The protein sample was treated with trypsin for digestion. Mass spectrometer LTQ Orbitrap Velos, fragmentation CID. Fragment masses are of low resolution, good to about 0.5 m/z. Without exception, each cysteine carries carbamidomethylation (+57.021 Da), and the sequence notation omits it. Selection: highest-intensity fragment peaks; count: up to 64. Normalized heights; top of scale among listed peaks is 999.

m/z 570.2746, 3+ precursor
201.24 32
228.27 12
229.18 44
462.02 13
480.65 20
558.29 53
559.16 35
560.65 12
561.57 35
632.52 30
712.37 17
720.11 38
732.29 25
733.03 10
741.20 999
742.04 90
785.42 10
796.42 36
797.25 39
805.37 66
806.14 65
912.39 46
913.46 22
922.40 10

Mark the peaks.
y7 at 785.42 | y11^2+ at 632.52 | y13^2+ at 741.20 | y14^2+ at 805.37 | y14-H2O^2+ at 796.42 | a2 at 201.24

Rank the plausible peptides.
VEGCNNIHFSGFTVK (prob. 0.99)

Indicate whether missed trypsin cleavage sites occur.
None.